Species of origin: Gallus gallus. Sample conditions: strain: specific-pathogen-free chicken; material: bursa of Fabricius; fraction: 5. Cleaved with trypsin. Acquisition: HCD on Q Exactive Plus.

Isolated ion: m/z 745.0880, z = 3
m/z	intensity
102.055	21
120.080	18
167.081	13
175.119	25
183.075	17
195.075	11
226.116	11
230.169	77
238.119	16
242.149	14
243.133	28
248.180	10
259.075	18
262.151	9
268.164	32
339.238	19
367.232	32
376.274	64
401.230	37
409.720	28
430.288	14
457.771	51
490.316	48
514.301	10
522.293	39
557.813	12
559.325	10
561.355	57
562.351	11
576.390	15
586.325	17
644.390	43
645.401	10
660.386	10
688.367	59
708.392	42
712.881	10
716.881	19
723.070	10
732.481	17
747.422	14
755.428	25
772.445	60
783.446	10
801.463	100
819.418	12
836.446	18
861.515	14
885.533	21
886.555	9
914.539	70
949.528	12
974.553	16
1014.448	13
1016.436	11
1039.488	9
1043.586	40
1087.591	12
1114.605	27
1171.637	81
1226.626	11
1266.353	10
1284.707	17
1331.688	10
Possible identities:
* (+229.16)-TVEELLEAGLIQM(+15.99)ANK(+229.16) (99%)
Modified residues: a TMT 6/10/11-plex tag on the N-terminus, oxidation on M13 and a TMT 6/10/11-plex tag on K16
Monoisotopic mass: 2232.2441 Da
Precursor mass error: -0.9 ppm
Protein match: Kinectin (KTN1, Q90631)
Residues: 749-764
Observed mass: 2232.242 Da
What each peak is: 102.055 [immonium E]; 230.169 [whole tag]; 242.149 [int. IQ]; 243.133 [int. EL]; 376.274 [y1]; 430.288 [b2]; 490.316 [y2]; 559.325 [b3]; 561.355 [y3]; 644.390 [y4-CH4SO]; 688.367 [b4]; 708.392 [y4]; 772.445 [y5-CH4SO]; 783.446 [b5-H2O]; 801.463 [b5]; 819.418 [y5-NH3]; 836.446 [y5]; 885.533 [y6-CH4SO]; 914.539 [b6]; 949.528 [y6]; 1043.586 [b7]; 1114.605 [b8]; 1171.637 [b9]; 1284.707 [b10]